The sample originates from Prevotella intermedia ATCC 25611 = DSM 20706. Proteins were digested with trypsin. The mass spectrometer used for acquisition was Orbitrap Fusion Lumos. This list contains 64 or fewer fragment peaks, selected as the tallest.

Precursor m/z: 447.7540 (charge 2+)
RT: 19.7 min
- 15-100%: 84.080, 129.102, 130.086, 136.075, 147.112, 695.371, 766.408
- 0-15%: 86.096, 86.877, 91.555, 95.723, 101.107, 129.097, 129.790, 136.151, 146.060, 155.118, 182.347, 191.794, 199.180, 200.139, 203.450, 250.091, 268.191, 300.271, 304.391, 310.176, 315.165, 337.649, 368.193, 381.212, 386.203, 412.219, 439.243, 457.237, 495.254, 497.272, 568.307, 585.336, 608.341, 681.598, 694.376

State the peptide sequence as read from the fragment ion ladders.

The precursor, m/z 447.7540 with charge state 2+, has neutral mass 893.493 Da.

y series, read from the C-terminus, starting from water plus a proton (19.018):
y1 147.112: +128.094 = K
y2 310.176: +163.064 = Y
y3 381.212: +71.036 = A
y4 495.254: +114.042 = N
y5 608.341: +113.087 = L/I
y6 695.371: +87.030 = S
y7 766.408: +71.037 = A
Whole peptide (MH+) minus the last y ion: 128.09 = K

b series read N-terminus first; origin at a proton (1.007):
b2 200.139: +199.132 = a gap that fits A + K (order open)
b? 585.336: +385.197 = residues not identified by this step
MH+ - H2O - last b ion: 291.15 = a gap that fits K + Y (order open)

It matches KASLNAYK, which is 893.497 Da by calculation. These steps cannot tell L from I.

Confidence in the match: high
Fragment ions: y1 = 147.112; y2 = 310.176; y3 = 381.212; y4 = 495.254; y5 = 608.341; y6 = 695.371; y7 = 766.408; b2 = 200.139; b6 = 585.336; y1-H2O = 129.102; y1-NH3 = 130.086; b5-NH3 = 497.272; b6-NH3 = 568.307; a1 = 101.107; p-NH3++ = 439.243; int(SLN) = 315.165; int(ASLN) = 386.203; imm K-NH3 = 84.080; imm L/I = 86.096; imm Y = 136.075